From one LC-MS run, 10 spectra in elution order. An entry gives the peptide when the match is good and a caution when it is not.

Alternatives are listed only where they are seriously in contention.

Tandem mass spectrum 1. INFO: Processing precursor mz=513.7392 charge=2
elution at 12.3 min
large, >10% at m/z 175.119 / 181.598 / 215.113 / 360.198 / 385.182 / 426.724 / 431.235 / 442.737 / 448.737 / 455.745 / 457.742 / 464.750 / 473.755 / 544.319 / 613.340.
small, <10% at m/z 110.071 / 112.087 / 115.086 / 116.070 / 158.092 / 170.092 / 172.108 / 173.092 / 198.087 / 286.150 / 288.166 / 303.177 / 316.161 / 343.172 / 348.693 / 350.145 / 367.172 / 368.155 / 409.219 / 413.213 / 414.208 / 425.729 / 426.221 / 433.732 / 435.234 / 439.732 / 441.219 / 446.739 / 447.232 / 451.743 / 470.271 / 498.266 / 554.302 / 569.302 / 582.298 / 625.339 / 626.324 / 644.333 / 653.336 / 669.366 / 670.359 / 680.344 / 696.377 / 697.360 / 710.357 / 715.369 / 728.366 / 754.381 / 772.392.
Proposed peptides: unidentified
Precursor neutral mass: 1025.464 Da

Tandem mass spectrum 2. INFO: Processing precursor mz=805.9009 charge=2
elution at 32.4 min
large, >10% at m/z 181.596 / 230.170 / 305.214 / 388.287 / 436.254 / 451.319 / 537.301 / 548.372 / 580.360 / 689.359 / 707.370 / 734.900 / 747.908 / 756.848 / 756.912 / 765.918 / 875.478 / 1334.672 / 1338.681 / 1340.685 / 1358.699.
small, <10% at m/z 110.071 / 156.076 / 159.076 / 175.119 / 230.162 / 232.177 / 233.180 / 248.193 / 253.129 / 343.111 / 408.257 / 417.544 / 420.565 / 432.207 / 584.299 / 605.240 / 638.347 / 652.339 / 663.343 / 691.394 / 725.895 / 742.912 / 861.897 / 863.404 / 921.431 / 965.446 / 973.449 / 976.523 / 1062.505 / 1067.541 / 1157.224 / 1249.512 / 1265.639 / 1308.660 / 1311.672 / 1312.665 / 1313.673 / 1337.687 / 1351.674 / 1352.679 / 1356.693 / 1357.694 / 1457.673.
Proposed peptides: {"(tmtpro)-MTTT(ph)EDPK(tmtpro)": "70%", "something unlisted": "30%"}
Precursor neutral mass: 1609.787 Da
Peak labels: 305.214 (tag ion); 408.257 (a1); 436.254 (b1); 451.319 (y1); 537.301 (b2); 548.372 (y2); 638.347 (b3); 756.912 (precursor-H3PO4++); 875.478 (y5-H3PO4); 965.446 (b6-H3PO4); 973.449 (y5); 976.523 (y6-H3PO4); 1062.505 (b7-H3PO4)

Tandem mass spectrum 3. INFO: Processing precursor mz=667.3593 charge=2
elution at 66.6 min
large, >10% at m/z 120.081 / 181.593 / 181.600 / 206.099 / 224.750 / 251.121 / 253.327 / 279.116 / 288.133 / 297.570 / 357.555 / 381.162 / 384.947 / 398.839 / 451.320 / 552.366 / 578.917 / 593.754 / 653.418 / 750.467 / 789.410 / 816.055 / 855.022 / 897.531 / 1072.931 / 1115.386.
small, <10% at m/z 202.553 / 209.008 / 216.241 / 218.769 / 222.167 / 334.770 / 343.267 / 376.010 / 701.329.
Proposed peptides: {"(ac)-MFIFGSGTK(tmtpro)": "25%", "something unlisted": "75%"}
Precursor neutral mass: 1332.704 Da
Peak labels: 120.081 (Imm-F); 451.320 (y1); 552.366 (y2)

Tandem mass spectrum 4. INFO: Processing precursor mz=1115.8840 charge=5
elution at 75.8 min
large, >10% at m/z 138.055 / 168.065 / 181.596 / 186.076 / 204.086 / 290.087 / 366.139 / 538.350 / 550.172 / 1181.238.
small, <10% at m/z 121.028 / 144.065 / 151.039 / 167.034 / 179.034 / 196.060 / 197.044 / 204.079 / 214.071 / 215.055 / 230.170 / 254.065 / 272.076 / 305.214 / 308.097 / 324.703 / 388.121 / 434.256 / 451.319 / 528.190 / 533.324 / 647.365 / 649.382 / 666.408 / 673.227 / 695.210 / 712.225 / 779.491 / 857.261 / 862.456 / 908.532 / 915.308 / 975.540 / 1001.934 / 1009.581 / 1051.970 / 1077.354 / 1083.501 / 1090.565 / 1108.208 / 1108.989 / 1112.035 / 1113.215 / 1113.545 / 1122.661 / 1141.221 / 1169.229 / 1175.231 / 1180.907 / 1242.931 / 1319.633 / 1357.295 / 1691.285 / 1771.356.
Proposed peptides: no confident match
Precursor neutral mass: 5574.384 Da

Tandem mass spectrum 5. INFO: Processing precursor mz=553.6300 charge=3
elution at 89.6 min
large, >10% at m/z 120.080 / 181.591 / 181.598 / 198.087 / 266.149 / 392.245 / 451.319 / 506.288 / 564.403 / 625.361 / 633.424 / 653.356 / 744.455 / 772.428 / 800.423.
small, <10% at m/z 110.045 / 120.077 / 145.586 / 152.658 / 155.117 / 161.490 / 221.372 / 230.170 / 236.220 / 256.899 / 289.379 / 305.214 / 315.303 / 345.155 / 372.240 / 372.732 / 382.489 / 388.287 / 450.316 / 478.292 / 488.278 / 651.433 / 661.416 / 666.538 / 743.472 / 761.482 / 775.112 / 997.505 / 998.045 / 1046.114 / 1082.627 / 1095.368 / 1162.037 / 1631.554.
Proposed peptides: {"(tmtpro)-SNFFQS(ph)LK(tmtpro)": "99%"}
Formula: C61[13C]14H118N13[15N]4O22P
Theoretical neutral mass: 1657.8726 Da
Backbone bonds with an ion: 6 of 7
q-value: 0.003
From protein: Phosphoinositide-interacting protein (Pirt, Q8BFY0)
Protein positions: 122-129
Precursor neutral mass: 1657.868 Da
Peak labels: 120.080 (Imm-F); 305.214 (tag ion); 392.245 (b1); 451.319 (y1); 478.292 (a2); 488.278 (b2-H2O); 506.288 (b2); 564.403 (y2); 625.361 (a3); 633.424 (y3-H3PO4); 653.356 (b3); 761.482 (y4-H3PO4); 772.428 (a4); 800.423 (b4); 997.505 (b6-H3PO4)

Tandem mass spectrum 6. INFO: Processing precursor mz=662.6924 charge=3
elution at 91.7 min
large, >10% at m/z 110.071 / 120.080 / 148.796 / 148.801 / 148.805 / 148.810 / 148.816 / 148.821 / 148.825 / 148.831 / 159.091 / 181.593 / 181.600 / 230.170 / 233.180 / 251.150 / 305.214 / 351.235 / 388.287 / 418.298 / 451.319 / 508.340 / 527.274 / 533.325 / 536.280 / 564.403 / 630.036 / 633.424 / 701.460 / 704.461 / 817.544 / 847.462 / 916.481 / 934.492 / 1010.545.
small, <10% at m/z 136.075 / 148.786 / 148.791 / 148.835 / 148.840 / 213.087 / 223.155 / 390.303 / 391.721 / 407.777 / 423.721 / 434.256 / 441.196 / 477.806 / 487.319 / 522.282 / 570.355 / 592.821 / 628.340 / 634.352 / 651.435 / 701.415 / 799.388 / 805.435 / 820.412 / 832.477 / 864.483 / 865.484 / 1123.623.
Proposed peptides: {"(tmtpro)-EVQWSHLAS(ph)LK(tmtpro)": "98%"}
Formula: C75[13C]14H143N18[15N]4O26P
Theoretical neutral mass: 1985.0633 Da
Backbone bonds with an ion: 9 of 10
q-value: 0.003
Precursor neutral mass: 1985.055 Da
Peak labels: 110.071 (Imm-H); 159.091 (Imm-W); 223.155 (int HL-CO); 251.150 (int HL); 305.214 (tag ion); 434.256 (b1); 451.319 (y1); 477.806 (y6-H3PO4++); 527.274 (b6-H2O++); 533.325 (b2); 536.280 (b6++); 564.403 (y2); 592.821 (b7++); 628.340 (b8++); 630.036 (precursor-H3PO4+++); 633.424 (y3-H3PO4); 704.461 (y4-H3PO4); 817.544 (y5-H3PO4); 847.462 (b4); 916.481 (b5-H2O); 934.492 (b5)

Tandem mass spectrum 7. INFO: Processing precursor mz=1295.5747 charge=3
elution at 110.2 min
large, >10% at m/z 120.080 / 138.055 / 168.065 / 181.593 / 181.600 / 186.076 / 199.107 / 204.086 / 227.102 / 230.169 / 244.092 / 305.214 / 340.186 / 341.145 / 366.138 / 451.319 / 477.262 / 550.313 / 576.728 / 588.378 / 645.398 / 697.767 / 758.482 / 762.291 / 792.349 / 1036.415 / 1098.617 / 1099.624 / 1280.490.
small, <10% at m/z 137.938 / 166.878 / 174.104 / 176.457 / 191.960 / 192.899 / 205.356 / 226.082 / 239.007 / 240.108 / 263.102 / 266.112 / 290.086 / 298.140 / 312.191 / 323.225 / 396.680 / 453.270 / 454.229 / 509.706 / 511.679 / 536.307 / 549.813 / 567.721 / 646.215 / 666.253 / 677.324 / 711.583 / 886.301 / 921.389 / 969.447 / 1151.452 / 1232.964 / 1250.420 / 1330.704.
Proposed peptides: no peptide assigned
Precursor neutral mass: 3883.702 Da

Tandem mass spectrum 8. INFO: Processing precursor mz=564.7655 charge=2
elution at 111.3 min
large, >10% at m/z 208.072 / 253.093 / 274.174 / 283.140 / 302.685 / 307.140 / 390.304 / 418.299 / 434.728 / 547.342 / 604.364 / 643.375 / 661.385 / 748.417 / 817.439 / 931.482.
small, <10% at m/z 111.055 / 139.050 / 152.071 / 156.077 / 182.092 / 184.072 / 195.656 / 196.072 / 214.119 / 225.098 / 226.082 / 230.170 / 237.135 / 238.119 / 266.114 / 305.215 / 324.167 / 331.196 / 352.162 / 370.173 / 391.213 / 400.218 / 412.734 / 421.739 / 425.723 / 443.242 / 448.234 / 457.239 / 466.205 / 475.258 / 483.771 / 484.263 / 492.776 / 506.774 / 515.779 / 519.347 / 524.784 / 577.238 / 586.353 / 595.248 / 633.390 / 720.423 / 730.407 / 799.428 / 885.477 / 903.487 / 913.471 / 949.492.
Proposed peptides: no confident match
Precursor neutral mass: 1127.516 Da

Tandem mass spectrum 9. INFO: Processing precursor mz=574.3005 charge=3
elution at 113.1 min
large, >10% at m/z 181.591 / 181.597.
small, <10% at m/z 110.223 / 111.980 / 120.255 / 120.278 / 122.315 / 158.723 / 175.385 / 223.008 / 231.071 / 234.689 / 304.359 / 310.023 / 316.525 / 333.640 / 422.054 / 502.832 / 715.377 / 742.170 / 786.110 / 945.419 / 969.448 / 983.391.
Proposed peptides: no confident match
Precursor neutral mass: 1719.880 Da

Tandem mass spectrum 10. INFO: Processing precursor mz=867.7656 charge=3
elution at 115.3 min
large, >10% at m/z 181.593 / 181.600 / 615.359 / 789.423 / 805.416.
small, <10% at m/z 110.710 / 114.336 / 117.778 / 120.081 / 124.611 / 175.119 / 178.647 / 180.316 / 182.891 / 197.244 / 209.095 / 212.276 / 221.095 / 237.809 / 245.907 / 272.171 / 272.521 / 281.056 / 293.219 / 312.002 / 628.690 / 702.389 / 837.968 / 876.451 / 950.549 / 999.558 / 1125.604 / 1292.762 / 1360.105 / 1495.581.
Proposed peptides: no confident match
Precursor neutral mass: 2600.275 Da

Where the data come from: Organism(s): Mus musculus. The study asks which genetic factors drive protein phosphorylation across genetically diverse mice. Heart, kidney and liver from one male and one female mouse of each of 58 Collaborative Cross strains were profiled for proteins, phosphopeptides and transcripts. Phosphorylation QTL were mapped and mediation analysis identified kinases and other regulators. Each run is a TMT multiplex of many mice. Conditions of this sample: strain: Collaborative Cross strains (mixed in multiplex); material: heart; treatment: fasted 6 hours; extract: Fe-NTA phosphopeptide enrichment; multiplexed samples: male and female mice of 58 Collaborative Cross strains plus pooled reference. Proteins were cut into peptides with trypsin. The fragmentation method was HCD.